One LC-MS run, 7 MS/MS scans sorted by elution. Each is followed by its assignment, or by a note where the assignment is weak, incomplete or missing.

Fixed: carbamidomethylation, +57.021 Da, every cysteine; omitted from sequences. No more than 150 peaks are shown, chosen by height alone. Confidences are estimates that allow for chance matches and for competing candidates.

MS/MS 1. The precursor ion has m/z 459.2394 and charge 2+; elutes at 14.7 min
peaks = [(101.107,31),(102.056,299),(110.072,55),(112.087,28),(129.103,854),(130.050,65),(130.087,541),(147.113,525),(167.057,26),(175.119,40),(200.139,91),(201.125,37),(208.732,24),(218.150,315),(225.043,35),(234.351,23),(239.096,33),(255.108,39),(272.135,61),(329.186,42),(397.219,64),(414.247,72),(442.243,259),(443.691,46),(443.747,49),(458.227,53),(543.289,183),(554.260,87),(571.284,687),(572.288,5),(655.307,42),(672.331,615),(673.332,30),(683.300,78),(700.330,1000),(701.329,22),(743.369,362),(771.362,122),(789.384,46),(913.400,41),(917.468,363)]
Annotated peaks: 101.11: K immonium | 102.06: E immonium | 112.09: R-NH3 immonium | 129.10: y1-H2O+ | 130.09: y1-NH3+ | 147.11: y1+ | 200.14: y2-H2O+ | 201.13: y2-NH3+ | 218.15: y2+ | 255.11: b2-NH3+ | 272.14: b2+ | 329.19: y3-H2O+ | 414.25: a4+ | 442.24: b4+ | 458.23: y4-H2O+ | 543.29: a5+ | 554.26: b5-NH3+ | 571.28: b5+ | 572.29: b5+ 13C | 672.33: a6+ | 673.33: a6+ 13C | 683.30: b6-NH3+ | 700.33: b6+ | 701.33: b6+ 13C | 743.37: y7-H2O+ | 771.36: b7+ | 917.47: prec+
Putative peptide: RDGIEEAK, 90%
Mods: none | Protein: Ribosome-recycling factor (frr, A0A0B7GRI9)

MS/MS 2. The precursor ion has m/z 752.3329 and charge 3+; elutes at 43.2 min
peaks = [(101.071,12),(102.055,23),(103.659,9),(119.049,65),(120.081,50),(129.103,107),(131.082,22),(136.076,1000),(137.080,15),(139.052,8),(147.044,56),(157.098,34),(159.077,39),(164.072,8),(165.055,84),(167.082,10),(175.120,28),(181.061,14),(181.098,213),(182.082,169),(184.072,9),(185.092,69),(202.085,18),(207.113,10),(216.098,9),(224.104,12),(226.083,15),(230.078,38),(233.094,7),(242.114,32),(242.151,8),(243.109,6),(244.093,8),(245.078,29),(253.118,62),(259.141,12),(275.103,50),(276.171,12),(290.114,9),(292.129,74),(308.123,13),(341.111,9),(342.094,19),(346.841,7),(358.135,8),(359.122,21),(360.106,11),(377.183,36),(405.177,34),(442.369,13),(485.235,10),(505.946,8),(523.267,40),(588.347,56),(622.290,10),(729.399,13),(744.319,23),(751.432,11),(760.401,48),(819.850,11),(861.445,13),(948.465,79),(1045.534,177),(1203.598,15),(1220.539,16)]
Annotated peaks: 101.07: Q immonium | 102.06: E immonium | 120.08: F immonium | 131.08: int. SA-CO | 136.08: Y immonium | 137.08: Y immonium 13C | 157.10: int. PS-CO | 159.08: int. SA | 164.07: y1-H2O+ | 167.08: int. PS-H2O | 182.08: y1+ | 185.09: int. PS | 224.10: int. PSG-H2O | 230.08: int. ND | 242.11: int. PSG | 243.11: int. QN | 245.08: int. DE | 253.12: y2+ | 275.10: b2-NH3+ | 276.17: int. FK | 290.11: int. SGY-H2O | 292.13: b2+ | 308.12: int. SGY | 341.11: int. NDE-H2O | 342.09: int. DED-H2O | 358.14: int. QND | 359.12: int. NDE | 360.11: int. DED | 405.18: int. PSGY | 744.32: y7+
Putative peptide: YQNDEDEDFKKVPSGYSAY, 60%

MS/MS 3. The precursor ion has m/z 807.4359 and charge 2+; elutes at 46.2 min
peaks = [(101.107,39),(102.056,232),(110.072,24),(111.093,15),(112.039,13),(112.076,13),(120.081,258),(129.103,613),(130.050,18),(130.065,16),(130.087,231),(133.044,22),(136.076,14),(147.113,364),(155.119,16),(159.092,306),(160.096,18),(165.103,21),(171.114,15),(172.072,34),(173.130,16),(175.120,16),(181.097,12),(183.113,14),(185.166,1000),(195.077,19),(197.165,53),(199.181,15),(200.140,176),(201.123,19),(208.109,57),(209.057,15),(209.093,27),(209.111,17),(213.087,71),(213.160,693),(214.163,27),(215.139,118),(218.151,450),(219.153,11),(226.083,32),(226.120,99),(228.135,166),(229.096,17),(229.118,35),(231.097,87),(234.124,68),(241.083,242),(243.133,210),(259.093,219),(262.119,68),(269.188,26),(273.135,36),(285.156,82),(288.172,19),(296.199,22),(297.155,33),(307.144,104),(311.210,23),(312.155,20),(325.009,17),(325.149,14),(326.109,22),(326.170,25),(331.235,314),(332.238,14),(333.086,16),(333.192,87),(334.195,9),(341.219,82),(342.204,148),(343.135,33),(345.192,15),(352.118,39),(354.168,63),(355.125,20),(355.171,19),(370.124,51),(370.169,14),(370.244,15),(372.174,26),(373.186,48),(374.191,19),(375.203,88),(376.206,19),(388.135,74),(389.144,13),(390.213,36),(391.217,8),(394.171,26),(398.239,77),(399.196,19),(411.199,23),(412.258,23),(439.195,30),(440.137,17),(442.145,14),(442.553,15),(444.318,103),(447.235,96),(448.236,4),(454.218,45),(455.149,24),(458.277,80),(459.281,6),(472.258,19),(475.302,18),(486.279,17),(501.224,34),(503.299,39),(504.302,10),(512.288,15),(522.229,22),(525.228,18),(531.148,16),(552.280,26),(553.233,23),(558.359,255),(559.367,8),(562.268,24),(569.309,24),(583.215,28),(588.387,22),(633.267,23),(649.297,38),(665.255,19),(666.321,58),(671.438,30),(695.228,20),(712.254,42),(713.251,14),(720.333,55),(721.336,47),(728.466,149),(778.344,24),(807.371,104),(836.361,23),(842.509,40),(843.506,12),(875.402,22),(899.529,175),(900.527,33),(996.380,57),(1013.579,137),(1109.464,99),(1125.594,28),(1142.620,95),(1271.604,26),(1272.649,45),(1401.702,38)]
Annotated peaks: 101.11: K immonium | 102.06: E immonium | 129.10: y1-H2O+ | 130.09: y1-NH3+ | 147.11: y1+ | 171.11: int. GI | 172.07: int. NG | 185.17: a2+ | 200.14: y2-H2O+ | 201.12: y2-NH3+ | 213.16: b2+ | 214.16: b2+ 13C | 215.14: int. LE-CO | 218.15: y2+ | 219.15: y2+ 13C | 228.14: int. IN | 229.10: int. GNG | 231.10: int. EE-CO | 241.08: int. EE-H2O | 243.13: int. LE | 259.09: int. EE | 285.16: int. NGI | 331.24: y3+ | 332.24: y3+ 13C | 341.22: int. INI | 342.20: b3+ | 343.14: int. NGNG | 370.12: int. EEE-H2O | 388.14: int. EEE | 398.24: int. GINI | 412.26: int. NIIA | 444.32: y4+ | 501.22: int. LEEE | 558.36: y5+ | 559.37: y5+ 13C | 671.44: y6+ | 728.47: y7+ | 842.51: y8+ | 843.51: y8+ 13C | 899.53: y9+ | 900.53: y9+ 13C | 1013.58: y10+ | 1125.59: y11-NH3+ | 1142.62: y11+
Putative peptide: VLEEENGNGINIIAK via the M+1 peak, 90%
Mods: none

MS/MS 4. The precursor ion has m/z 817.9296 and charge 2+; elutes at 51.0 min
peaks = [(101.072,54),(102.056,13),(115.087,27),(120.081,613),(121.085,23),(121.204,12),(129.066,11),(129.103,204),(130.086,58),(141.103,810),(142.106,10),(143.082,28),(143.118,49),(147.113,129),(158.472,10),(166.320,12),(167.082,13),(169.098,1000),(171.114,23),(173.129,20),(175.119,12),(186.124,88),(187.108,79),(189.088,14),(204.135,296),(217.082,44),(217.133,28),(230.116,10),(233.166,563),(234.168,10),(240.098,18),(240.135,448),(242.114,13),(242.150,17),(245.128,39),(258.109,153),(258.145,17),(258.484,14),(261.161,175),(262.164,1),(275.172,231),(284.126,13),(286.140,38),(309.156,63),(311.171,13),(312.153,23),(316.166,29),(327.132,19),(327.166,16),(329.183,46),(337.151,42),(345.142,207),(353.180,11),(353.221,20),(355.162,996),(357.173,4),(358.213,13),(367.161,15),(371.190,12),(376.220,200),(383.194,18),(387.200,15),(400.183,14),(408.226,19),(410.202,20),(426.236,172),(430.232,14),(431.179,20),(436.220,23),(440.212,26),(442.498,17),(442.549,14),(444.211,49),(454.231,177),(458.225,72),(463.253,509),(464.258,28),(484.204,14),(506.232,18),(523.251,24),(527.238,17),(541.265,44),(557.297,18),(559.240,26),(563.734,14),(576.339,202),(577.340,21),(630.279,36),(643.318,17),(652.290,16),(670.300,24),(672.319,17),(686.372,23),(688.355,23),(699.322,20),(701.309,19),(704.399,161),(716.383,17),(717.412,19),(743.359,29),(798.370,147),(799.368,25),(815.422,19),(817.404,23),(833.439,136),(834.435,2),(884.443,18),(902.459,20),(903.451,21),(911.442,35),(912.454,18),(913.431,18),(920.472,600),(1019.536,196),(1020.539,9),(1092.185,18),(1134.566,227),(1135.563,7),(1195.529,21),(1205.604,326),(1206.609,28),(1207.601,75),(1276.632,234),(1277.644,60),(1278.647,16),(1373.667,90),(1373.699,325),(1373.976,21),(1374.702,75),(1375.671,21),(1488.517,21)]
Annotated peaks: 101.07: Q immonium | 102.06: E immonium | 115.09: int. AA-CO | 120.08: F immonium | 121.09: F immonium 13C | 129.07: int. AG | 129.10: y1-H2O+ | 130.09: y1-NH3+ | 141.10: int. PA-CO | 142.11: int. PA-CO 13C | 143.08: int. AA | 147.11: y1+ | 169.10: int. PA | 186.12: y2-H2O+ | 187.11: y2-NH3+ | 189.09: int. ST | 204.14: y2+ | 217.08: int. SE | 217.13: int. FP-CO | 230.12: int. TAG | 233.17: a2+ | 234.17: a2+ 13C | 240.10: int. EQ-H2O | 240.14: int. PAA | 242.15: int. QI | 245.13: int. FP | 258.11: int. EQ | 258.15: y3-NH3+ | 261.16: b2+ | 262.16: b2+ 13C | 275.17: y3+ | 286.14: int. ADV | 311.17: int. QIS-H2O | 316.17: int. FPA | 327.13: int. SEQ-H2O | 329.18: int. QIS | 345.14: int. SEQ | 355.16: int. PAAD | 358.21: b3+ | 376.22: y4+ | 430.23: int. QIST | 431.18: int. DVSE | 444.21: int. VSEQ | 454.23: int. PAADV | 458.23: int. SEQI | 463.25: y5+ | 464.26: y5+ 13C | 541.27: int. PAADVS | 576.34: y6+ | 577.34: y6+ 13C | 704.40: y7+ | 815.42: y8-H2O+ | 833.44: y8+ | 834.44: y8+ 13C | 902.46: y9-H2O+ | 903.45: y9-NH3+ | 920.47: y9+ | 1019.54: y10+ | 1020.54: y10+ 13C | 1134.57: y11+ | 1135.56: y11+ 13C | 1205.60: y12+ | 1206.61: y12+ 13C | 1276.63: y13+ | 1277.64: y13+ 13C | 1278.65: y13+ 13C2 | 1373.70: y14+ | 1374.70: y14+ 13C
Putative peptide: IFPAADVSEQISTAGK via the M+1 peak, 90%
Mods: none

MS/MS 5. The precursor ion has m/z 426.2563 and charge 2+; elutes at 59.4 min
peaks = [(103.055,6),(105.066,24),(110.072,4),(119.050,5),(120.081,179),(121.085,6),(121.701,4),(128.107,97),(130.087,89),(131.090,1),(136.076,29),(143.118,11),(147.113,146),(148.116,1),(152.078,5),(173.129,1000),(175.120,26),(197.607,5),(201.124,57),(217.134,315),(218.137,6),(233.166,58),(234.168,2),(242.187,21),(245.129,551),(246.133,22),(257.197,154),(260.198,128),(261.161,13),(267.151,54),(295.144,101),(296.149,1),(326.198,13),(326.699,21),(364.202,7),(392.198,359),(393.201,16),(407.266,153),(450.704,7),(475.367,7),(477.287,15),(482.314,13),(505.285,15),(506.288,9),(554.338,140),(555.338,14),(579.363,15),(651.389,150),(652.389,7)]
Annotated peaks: 120.08: F immonium | 121.09: F immonium 13C | 130.09: y1-NH3+ | 131.09: y1-NH3+ 13C | 147.11: y1+ | 148.12: y1+ 13C | 173.13: a2+ | 201.12: b2+ | 217.13: int. PF-CO | 218.14: int. PF-CO 13C | 233.17: int. FL-CO | 234.17: int. FL-CO 13C | 242.19: y2-H2O+ | 245.13: int. PF | 246.13: int. PF 13C | 260.20: y2+ | 261.16: int. FL | 267.15: int. FF-CO | 295.14: int. FF | 296.15: int. FF 13C | 326.20: y5++ | 392.20: int. PFF | 393.20: int. PFF 13C | 407.27: y3+ | 505.29: int. IPFF | 506.29: int. IPFF 13C | 554.34: y4+ | 555.34: y4+ 13C | 651.39: y5+ | 652.39: y5+ 13C
Putative peptide: SIPFFLK, 90%
Mods: none

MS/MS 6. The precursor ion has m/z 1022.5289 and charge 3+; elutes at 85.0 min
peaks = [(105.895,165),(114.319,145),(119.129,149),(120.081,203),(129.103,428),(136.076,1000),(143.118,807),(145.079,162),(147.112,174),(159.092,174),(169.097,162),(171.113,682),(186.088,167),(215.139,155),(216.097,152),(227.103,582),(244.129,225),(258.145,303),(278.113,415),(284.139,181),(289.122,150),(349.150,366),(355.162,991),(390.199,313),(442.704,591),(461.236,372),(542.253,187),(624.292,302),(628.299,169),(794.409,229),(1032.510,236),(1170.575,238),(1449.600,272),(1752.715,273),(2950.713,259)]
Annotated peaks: no ion series assigned
Putative peptide: no reliable match

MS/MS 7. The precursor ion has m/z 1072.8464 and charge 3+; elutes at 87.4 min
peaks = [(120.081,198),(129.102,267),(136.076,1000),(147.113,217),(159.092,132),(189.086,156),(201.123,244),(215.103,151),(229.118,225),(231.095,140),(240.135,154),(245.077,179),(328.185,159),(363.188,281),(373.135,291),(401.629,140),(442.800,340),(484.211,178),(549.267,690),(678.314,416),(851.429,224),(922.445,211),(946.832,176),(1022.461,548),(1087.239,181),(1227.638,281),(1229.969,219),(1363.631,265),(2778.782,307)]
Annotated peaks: no ion series assigned
Putative peptide: no peptide assigned

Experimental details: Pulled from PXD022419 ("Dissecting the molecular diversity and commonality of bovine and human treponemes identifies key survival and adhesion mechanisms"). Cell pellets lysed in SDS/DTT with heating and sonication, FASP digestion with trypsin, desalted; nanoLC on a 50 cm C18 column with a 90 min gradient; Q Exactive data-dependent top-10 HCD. Experimental condition: material: cell pellet. Digestion: trypsin. Acquired on Q Exactive.